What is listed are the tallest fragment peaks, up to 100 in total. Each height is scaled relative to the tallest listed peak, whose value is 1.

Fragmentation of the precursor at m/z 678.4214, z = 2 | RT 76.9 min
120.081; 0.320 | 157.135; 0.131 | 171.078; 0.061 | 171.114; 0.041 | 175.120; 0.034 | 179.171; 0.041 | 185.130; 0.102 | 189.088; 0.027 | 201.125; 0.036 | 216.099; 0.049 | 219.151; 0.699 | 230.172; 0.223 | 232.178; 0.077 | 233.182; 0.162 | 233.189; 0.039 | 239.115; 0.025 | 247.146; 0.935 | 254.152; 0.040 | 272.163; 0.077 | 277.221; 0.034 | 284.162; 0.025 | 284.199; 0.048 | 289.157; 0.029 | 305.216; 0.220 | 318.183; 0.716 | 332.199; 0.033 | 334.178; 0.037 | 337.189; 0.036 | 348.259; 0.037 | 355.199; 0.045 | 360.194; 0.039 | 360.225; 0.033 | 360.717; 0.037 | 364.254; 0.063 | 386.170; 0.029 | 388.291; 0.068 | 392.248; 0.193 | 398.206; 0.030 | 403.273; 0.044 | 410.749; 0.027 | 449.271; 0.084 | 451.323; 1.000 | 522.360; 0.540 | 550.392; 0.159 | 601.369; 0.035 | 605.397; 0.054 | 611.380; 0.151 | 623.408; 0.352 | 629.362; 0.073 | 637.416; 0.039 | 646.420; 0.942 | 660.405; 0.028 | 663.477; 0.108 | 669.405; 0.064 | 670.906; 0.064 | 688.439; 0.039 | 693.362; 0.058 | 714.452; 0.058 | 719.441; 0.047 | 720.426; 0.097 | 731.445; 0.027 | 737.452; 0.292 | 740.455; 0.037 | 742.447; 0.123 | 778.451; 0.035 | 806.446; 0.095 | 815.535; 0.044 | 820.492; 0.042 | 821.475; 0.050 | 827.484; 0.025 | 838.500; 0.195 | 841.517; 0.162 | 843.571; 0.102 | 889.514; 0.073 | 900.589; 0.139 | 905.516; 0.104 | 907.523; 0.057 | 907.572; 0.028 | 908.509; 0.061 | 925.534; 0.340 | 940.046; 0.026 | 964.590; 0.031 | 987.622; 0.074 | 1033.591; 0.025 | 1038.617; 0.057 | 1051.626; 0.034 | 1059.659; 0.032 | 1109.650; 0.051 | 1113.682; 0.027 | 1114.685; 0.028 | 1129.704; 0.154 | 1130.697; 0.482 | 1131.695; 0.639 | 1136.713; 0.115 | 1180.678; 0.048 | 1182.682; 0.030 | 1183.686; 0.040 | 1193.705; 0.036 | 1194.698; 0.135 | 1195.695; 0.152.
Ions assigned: 451.32 [y1], 550.39 [y2], 663.48 [y3], 907.57 [y5], 964.59 [y6], 392.25 [b1], 449.27 [b2], 693.36 [b4], 806.45 [b5], 905.52 [b6], 843.57 [y5-CH4SO], 900.59 [y6-CH4SO], 629.36 [b4-CH4SO], 742.45 [b5-CH4SO], 841.52 [b6-CH4SO], 364.25 [a1], 778.45 [a5], 646.42 [parent-CH4SO^2], 305.22 [cleaved tag]
Candidates, best first: {"(+304.21)-SGPM(+15.99)LVK(+304.21)": "95%"}
Monoisotopic mass: 1354.8140 Da
Backbone bonds with an ion: 5 of 6
Protein match: Myocardin-related transcription factor B (Mrtfb, P59759)
Protein positions: 260-266

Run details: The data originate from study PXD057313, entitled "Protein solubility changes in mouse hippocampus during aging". The analysed material came from Mus musculus. Recorded for this sample: run type: fraction series; material: hippocampus; fraction: 6. The peptides result from digestion with trypsin. The fragmentation method was HCD, and the measurements were made on Orbitrap Exploris 480.